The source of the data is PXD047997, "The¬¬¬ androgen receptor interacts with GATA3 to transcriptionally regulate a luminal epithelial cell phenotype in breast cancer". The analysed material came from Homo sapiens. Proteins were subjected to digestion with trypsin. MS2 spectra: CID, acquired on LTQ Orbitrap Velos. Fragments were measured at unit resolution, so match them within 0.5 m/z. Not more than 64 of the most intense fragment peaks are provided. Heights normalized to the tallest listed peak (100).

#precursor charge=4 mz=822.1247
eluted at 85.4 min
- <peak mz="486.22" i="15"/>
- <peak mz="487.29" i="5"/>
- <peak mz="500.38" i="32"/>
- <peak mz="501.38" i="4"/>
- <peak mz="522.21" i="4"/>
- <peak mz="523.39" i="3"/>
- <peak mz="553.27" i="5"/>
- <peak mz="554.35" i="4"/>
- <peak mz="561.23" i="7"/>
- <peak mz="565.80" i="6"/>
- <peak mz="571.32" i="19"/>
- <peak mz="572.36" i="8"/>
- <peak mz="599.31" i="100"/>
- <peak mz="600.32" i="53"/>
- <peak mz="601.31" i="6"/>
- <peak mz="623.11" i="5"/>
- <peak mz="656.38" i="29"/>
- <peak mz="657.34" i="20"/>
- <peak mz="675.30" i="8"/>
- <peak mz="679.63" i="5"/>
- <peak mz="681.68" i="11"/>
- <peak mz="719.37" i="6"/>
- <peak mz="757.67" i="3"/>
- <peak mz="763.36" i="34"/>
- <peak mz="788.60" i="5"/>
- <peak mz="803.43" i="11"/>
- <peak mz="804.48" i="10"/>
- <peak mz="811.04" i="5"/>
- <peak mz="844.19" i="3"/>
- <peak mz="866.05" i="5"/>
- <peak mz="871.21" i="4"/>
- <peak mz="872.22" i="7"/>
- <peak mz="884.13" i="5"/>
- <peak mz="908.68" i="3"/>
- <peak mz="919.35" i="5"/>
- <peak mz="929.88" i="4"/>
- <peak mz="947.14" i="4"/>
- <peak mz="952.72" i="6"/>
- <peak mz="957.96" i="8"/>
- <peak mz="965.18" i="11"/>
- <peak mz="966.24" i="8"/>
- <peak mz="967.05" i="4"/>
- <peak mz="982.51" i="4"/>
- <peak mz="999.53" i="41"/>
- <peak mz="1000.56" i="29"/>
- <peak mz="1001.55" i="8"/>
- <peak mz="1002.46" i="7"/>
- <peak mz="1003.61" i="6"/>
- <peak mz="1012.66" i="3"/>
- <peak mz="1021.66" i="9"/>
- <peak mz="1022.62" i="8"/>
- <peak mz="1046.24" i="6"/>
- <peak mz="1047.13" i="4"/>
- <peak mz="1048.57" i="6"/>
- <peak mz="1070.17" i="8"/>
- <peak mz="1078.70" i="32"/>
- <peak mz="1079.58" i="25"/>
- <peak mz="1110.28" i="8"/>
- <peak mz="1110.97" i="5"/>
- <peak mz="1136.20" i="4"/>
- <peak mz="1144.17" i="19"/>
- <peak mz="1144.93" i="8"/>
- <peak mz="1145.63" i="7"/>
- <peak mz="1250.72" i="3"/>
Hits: {"ADN[+0.9840]NFNKEQQN[+0.9840]AFYEILNMPNLNEEQR": "10%", "ADNN[+0.9840]FNKEQQN[+0.9840]AFYEILNMPNLNEEQR": "10%", "ADNNFN[+0.9840]KEQQN[+0.9840]AFYEILNMPNLNEEQR": "10%", "ADNNFNKEQQ[+0.9840]N[+0.9840]AFYEILNMPNLNEEQR": "10%"}
Measured neutral mass: 3284.470 Da
Annotated peaks under the best match:
- y8 2+, 500.38
- y4, 561.23
- y5, 675.30
- b16 2+, 965.18
- y8, 999.53
- y8 M+1, 1000.56
- b17 2+, 1021.66
- y17 2+, 1048.57
- b18 2+, 1078.70
- b19 2+, 1144.17